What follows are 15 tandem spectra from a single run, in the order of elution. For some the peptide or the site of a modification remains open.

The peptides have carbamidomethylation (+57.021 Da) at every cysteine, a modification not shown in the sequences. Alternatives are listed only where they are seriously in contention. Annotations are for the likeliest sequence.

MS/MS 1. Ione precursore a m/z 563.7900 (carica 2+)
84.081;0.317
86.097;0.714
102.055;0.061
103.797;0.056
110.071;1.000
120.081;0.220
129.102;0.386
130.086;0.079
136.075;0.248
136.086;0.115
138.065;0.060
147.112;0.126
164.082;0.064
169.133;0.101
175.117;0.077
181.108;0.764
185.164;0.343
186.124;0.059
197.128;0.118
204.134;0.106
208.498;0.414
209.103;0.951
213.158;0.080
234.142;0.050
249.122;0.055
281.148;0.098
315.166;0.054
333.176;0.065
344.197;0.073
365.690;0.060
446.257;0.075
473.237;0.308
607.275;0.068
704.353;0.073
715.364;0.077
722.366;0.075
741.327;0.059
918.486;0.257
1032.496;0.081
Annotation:
m/z 84.081: immonium K-NH3
m/z 86.097: immonium L/I
m/z 102.055: immonium E
m/z 110.071: immonium H
m/z 120.081: immonium F
m/z 129.102: y1-H2O
m/z 130.086: y1-NH3
m/z 147.112: y1
m/z 169.133: PV-CO internal
m/z 181.108: a2
m/z 186.124: y2-H2O
m/z 197.128: PV internal
m/z 204.134: y2
m/z 209.103: b2
m/z 315.166: y3-H2O
m/z 333.176: y3
m/z 344.197: PVF internal
m/z 446.257: y4
m/z 473.237: PVFE internal
m/z 704.353: y6-H2O
m/z 715.364: PVFELE internal
m/z 722.366: y6
m/z 918.486: y8
Sequence: HAPVFELEGK, 0.90
Precursor error: -14.6 ppm; Explained intensity: 76%; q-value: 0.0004

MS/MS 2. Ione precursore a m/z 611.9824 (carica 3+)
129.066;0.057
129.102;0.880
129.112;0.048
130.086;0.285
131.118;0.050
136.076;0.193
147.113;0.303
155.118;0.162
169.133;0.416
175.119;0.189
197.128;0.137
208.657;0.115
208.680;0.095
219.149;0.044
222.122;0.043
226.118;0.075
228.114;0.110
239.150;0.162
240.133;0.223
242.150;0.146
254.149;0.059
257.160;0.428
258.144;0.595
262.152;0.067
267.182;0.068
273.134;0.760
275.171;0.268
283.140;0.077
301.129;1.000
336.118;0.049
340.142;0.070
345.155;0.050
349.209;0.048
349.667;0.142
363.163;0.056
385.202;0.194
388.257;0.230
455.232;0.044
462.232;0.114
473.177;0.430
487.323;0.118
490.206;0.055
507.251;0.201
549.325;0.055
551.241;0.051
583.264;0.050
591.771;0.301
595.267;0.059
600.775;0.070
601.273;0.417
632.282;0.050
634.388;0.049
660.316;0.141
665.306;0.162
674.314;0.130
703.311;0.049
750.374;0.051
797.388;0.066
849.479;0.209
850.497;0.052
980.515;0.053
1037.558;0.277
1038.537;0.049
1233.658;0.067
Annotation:
m/z 129.102: y1-H2O
m/z 130.086: y1-NH3
m/z 136.076: immonium Y
m/z 147.113: y1
m/z 169.133: PV-CO internal
m/z 197.128: PV internal
m/z 242.150: IQ internal
m/z 254.149: PVG internal
m/z 257.160: y2-H2O
m/z 258.144: y2-NH3
m/z 273.134: a2
m/z 275.171: y2
m/z 301.129: b2
m/z 336.118: YGD internal
m/z 340.142: b3-H2O
m/z 349.667: b6^2
m/z 363.163: GGTF internal
m/z 388.257: y3
m/z 473.177: b4
m/z 487.323: y4
m/z 583.264: b5-H2O
m/z 591.771: b12-H2O^2
m/z 600.775: b12^2
m/z 601.273: b5
m/z 634.388: y5
m/z 665.306: b13-H2O^2
m/z 674.314: b13^2
m/z 797.388: b7
m/z 849.479: y8
m/z 980.515: y9
m/z 1037.558: y10
m/z 1233.658: y12
Sequence: HYGDKPVGMGGTFVIQK, 0.99
Precursor error: +0.6 ppm; Explained intensity: 75%; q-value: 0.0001

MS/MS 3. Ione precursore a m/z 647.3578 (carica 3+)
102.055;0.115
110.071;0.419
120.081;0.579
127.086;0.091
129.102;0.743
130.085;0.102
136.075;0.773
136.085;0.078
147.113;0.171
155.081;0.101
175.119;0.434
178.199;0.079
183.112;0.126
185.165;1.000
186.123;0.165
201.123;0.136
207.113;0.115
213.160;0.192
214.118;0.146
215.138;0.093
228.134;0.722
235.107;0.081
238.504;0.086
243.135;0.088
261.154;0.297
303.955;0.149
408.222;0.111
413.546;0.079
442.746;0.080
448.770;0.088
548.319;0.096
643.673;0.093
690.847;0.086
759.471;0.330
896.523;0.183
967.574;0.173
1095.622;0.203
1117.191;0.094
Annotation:
m/z 110.071: immonium H
m/z 175.119: y1
m/z 186.123: y3-H2O^2
m/z 228.134: b2
m/z 448.770: y8^2
m/z 548.319: y11^2
m/z 759.471: y7
m/z 896.523: y8
m/z 967.574: y9
m/z 1095.622: y11
Sequence: INVASCSLGAAHASVILTR, 0.90
Precursor error: +10.6 ppm; Explained intensity: 32%; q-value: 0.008

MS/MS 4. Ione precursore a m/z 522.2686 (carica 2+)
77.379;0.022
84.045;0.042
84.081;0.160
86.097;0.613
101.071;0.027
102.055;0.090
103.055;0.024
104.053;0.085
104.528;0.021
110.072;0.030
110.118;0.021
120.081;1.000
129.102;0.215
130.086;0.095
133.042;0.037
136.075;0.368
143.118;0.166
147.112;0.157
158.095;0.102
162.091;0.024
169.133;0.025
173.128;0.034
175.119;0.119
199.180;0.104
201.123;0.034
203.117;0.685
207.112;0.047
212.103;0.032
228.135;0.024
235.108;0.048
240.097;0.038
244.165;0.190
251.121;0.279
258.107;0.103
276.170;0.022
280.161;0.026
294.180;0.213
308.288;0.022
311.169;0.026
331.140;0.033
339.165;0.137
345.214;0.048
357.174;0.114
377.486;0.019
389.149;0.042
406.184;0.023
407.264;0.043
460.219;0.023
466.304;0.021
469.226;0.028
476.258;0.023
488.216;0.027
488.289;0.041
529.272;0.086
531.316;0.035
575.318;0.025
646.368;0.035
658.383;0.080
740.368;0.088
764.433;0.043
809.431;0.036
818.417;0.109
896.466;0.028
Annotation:
m/z 120.081: immonium F
m/z 136.075: immonium Y
m/z 158.095: y1-NH3
m/z 175.119: y1
m/z 207.112: a2
m/z 235.108: b2
m/z 476.258: y4
m/z 646.368: y6
m/z 809.431: y7
m/z 896.466: y8
Sequence: FSYAVFGPR, 0.98
Precursor error: -0.9 ppm; Explained intensity: 28%; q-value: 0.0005

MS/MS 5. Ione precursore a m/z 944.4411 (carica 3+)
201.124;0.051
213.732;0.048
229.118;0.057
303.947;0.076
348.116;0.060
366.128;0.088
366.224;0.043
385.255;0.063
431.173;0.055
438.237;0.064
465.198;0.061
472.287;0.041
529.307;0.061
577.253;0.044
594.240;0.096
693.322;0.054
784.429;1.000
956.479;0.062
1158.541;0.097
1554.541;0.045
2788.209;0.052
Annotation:
m/z 201.124: VT internal
m/z 229.118: VE internal
m/z 348.116: b3-H2O
m/z 366.128: b3
m/z 385.255: y3
m/z 465.198: b4
m/z 472.287: y4
m/z 529.307: y5
m/z 594.240: b5
m/z 784.429: y8
m/z 956.479: y10
m/z 1158.541: y12
Sequence: YSDVEVPASVTGYSFASDGDPGTGSPLR, 0.90
Precursor error: +2.9 ppm; Explained intensity: 78%; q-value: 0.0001

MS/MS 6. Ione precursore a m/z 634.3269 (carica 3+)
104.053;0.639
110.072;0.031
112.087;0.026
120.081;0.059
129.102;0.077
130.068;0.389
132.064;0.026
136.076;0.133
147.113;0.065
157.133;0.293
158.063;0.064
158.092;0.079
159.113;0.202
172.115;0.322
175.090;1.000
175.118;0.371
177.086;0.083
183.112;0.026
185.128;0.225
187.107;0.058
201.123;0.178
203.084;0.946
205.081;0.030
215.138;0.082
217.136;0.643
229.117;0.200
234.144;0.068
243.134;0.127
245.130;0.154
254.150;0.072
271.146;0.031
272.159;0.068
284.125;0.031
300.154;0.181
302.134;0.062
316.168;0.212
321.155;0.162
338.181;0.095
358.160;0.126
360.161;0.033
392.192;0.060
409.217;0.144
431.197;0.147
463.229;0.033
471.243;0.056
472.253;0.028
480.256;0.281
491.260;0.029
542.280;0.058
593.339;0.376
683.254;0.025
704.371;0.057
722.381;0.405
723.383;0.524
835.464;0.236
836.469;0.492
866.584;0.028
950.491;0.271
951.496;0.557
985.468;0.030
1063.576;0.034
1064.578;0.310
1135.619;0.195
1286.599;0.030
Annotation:
m/z 104.053: immonium M
m/z 110.072: immonium H
m/z 129.102: y1-H2O
m/z 147.113: y1
m/z 217.136: a2
m/z 234.144: y2
m/z 245.130: b2
m/z 254.150: ALS-H2O internal
m/z 272.159: ALS internal
m/z 284.125: SVD-H2O internal
m/z 302.134: SVD internal
m/z 316.168: b3
m/z 491.260: y4
m/z 985.468: y8
m/z 1286.599: y11
Sequence: MIALSVDSVEDHLAWSK, 0.90
Precursor error: +9.9 ppm; Explained intensity: 18%; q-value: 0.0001
Looks chimeric with: MALDIEIAAYR, charge 2, m/z 633.33; its peaks: y1 175.118, b2 203.084, y2 338.181, y3 409.217, b4 431.197, y4 480.256, y5 593.339, y6 722.381, y7 835.464, y8 950.491, y9 1063.576

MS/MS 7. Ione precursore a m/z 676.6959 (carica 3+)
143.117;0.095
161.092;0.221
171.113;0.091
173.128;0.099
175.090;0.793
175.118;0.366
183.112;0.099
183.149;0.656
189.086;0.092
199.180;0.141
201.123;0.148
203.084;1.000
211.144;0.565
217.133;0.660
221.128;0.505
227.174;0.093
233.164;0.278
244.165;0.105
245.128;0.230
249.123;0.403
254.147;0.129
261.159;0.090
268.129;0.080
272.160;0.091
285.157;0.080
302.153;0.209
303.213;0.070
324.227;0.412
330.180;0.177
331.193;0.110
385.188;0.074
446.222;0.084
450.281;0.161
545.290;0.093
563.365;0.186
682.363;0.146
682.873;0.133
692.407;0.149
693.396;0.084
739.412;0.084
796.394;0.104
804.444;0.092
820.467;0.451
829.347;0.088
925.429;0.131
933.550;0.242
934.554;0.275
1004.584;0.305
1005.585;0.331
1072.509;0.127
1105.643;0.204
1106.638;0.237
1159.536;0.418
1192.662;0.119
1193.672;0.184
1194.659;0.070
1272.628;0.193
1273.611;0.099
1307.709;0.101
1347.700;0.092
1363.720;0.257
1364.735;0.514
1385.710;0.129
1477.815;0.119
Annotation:
m/z 161.092: a2
m/z 189.086: b2
m/z 244.165: y2
m/z 268.129: b3-H2O
m/z 331.193: y3
m/z 446.222: y4
m/z 545.290: y5
m/z 682.363: y6
m/z 796.394: y7
m/z 925.429: y8
m/z 1072.509: y9
m/z 1159.536: y10
m/z 1272.628: y11
m/z 1385.710: y12
Sequence: TSPFPILLSFENHVDSPK, 0.90
Precursor error: +14.5 ppm; Explained intensity: 14%; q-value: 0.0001
Looks chimeric with: MAVTFIGNSTAIQELFKR, charge 3, m/z 676.03; its peaks: y1 175.118, b2 203.084, b3 302.153, y2 303.213, y3 450.281, y4 563.365, y5 692.407, y6 820.467, y7 933.550, y8 1004.584, y10 1192.662

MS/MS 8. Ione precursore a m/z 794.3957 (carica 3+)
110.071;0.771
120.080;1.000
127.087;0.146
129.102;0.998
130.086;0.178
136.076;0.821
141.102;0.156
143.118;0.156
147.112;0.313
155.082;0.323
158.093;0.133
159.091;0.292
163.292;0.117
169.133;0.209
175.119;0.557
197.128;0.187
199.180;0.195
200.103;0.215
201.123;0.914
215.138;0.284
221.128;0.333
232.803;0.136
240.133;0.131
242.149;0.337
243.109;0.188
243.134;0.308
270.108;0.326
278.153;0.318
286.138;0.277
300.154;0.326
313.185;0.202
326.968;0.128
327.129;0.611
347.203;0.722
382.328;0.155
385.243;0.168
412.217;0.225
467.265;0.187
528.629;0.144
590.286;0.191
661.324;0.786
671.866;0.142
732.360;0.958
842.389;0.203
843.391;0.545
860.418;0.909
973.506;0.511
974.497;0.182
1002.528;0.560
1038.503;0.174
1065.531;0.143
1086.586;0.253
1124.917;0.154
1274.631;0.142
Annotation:
m/z 136.076: immonium Y
m/z 158.093: y1-NH3
m/z 175.119: y1
m/z 215.138: a2
m/z 243.134: b2
m/z 300.154: b3
m/z 313.185: LQA internal
m/z 347.203: y3
m/z 590.286: y5
m/z 661.324: y6
m/z 732.360: y7
m/z 843.391: y8-NH3
m/z 860.418: y8
m/z 973.506: y9
m/z 1086.586: y10
Sequence: LEGLSESTDYTVLLQAAQDTAR, 0.90
Precursor error: -4.4 ppm; Explained intensity: 39%; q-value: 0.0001

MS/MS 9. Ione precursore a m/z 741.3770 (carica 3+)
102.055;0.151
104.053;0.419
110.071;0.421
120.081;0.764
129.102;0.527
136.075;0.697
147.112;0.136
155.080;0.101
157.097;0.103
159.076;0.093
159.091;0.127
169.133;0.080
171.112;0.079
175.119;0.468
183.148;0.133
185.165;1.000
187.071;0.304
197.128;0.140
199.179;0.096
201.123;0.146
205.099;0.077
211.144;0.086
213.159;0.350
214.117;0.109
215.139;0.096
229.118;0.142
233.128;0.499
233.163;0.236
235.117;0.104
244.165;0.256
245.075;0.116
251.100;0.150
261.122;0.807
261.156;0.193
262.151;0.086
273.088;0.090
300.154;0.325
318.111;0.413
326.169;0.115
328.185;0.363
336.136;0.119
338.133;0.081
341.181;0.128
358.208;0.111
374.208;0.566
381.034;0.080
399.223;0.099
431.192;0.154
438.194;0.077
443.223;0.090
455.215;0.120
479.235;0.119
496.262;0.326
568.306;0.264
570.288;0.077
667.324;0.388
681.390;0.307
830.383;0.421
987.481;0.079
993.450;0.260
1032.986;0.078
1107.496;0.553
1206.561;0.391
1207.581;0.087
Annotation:
m/z 104.053: immonium M
m/z 110.071: immonium H
m/z 136.075: immonium Y
m/z 159.076: DA-CO internal
m/z 175.119: y1
m/z 183.148: LP-CO internal
m/z 185.165: a2
m/z 187.071: DA internal
m/z 201.123: LD-CO internal
m/z 211.144: LP internal
m/z 213.159: b2
m/z 214.117: VN internal
m/z 229.118: LD internal
m/z 233.128: PY-CO internal
m/z 235.117: PH internal
m/z 261.122: PY internal
m/z 262.151: y2
m/z 300.154: LDA internal
m/z 318.111: DAM internal
m/z 328.185: b3
m/z 374.208: LPY internal
m/z 399.223: b4
m/z 431.192: LDAM internal
m/z 479.235: y4-NH3
m/z 496.262: y4
m/z 667.324: y6
m/z 830.383: y7
m/z 993.450: y8
m/z 1107.496: y9
m/z 1206.561: y10
Sequence: VLDAMLPYLVNYYGNPHSR, 0.99
Precursor error: +4.6 ppm; Explained intensity: 66%; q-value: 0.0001

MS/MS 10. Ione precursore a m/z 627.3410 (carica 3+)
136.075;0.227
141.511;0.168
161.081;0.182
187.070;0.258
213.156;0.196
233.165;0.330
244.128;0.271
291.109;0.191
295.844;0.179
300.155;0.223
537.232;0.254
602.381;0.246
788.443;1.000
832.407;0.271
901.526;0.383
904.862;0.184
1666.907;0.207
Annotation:
m/z 300.155: LDA internal
m/z 602.381: y5
m/z 788.443: y7
m/z 832.407: b7
m/z 901.526: y8
Sequence: EKGEFQLFLDALDKVK, 0.90
Precursor error: -4.2 ppm; Explained intensity: 45%; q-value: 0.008

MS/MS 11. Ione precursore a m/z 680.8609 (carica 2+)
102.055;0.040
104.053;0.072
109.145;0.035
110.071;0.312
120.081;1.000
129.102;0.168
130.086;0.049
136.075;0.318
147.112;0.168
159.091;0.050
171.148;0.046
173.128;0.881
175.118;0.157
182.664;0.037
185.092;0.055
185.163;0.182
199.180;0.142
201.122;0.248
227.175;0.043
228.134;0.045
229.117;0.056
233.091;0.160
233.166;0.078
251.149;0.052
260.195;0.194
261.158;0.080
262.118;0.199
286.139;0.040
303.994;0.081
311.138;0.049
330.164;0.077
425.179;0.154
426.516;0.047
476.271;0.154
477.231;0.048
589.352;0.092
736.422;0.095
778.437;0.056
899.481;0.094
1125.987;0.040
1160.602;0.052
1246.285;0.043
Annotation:
m/z 120.081: immonium F
m/z 129.102: y1-H2O
m/z 130.086: y1-NH3
m/z 136.075: immonium Y
m/z 147.112: y1
m/z 173.128: a2
m/z 201.122: b2
m/z 229.117: DL internal
m/z 233.166: LF-CO internal
m/z 260.195: y2
m/z 261.158: LF internal
m/z 262.118: FN internal
m/z 311.138: YF internal
m/z 330.164: LTD internal
m/z 425.179: FNY internal
m/z 476.271: y4
m/z 477.231: FLTD internal
m/z 589.352: y5
m/z 736.422: y6
m/z 899.481: y7
m/z 1160.602: y9
Sequence: SLFNYFLTDLK, 0.99
Precursor error: -0.2 ppm; Explained intensity: 71%; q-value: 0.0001

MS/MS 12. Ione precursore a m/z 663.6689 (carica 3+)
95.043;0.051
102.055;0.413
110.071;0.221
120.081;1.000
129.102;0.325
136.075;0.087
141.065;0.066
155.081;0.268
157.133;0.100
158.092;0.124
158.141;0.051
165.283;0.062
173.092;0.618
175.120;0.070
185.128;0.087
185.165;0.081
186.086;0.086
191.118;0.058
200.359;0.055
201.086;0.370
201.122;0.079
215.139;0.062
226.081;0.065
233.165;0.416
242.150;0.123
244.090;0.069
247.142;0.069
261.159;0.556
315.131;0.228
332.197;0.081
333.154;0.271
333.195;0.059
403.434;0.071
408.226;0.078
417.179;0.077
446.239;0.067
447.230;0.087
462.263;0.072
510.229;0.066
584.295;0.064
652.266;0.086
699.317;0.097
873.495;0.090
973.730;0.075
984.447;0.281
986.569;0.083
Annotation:
m/z 102.055: immonium E
m/z 110.071: immonium H
m/z 120.081: immonium F
m/z 129.102: y1-H2O
m/z 173.092: a2
m/z 201.086: b2
m/z 315.131: b3
m/z 332.197: AFL internal
m/z 333.154: NAF internal
m/z 333.195: y2
m/z 408.226: FLF internal
m/z 446.239: NAFL internal
m/z 447.230: y3
m/z 584.295: y4
m/z 699.317: y5
m/z 984.447: y8
Sequence: AENAFLFLVGLDDHNWK, 0.90
Precursor error: +2.8 ppm; Explained intensity: 56%; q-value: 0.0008

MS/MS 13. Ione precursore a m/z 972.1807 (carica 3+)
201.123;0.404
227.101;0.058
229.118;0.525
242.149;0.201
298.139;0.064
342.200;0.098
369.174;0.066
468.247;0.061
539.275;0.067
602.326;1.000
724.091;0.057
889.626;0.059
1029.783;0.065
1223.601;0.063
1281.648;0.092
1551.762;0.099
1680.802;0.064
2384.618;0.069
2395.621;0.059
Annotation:
m/z 201.123: a2
m/z 227.101: PE internal
m/z 229.118: b2
m/z 242.149: LQ internal
m/z 298.139: PEA internal
m/z 342.200: b3
m/z 369.174: PEAA internal
m/z 539.275: PEAAVA internal
m/z 602.326: y6
m/z 1281.648: y13
m/z 1551.762: y16
m/z 1680.802: y17
Sequence: DLLQPEAAVALLEAQAGTGHVIDPATSAR, 0.60

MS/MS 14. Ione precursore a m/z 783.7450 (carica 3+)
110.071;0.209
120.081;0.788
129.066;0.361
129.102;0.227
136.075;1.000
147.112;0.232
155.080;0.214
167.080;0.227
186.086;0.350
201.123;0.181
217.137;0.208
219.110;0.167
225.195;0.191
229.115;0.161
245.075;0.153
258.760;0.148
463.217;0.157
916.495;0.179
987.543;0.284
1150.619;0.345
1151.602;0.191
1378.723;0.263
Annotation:
m/z 129.066: b2
m/z 129.102: y1-H2O
m/z 136.075: immonium Y
m/z 147.112: y1
m/z 186.086: b3
m/z 201.123: DL-CO internal
m/z 229.115: DL internal
m/z 245.075: ED internal
m/z 463.217: DIYA internal
m/z 916.495: y7
m/z 987.543: y8
m/z 1150.619: y9
m/z 1378.723: y11
Sequence: GAGAEDLIMLDIYAIEELREK, 0.90
Precursor error: +8.4 ppm; Explained intensity: 62%; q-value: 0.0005

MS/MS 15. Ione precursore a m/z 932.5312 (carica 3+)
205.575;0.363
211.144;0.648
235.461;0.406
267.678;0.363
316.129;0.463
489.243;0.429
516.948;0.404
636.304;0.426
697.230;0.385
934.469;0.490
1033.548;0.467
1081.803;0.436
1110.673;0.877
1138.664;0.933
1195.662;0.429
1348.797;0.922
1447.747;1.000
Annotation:
m/z 211.144: IP internal
m/z 316.129: PSM internal
m/z 489.243: y4
m/z 636.304: y5
m/z 934.469: y8
m/z 1033.548: y9
m/z 1110.673: a12
m/z 1138.664: b12
m/z 1348.797: b14
m/z 1447.747: y13
Sequence: ALGAALGRPAFIPLPSMVVQAVFGQER, 0.60

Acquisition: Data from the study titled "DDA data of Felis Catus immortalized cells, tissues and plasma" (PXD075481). The sample was taken from Felis catus. Tissue homogenized in 8 M urea, reduced (TCEP), alkylated (iodoacetamide), trypsin digested, C18 cleaned; nanoLC DDA on Q Exactive HF, mostly 4 h gradients, three replicate runs per tissue. Conditions of this sample: material: brain tissue; health: healthy. Protein cleavage by trypsin. MS2 spectra: HCD, acquired on Q Exactive HF.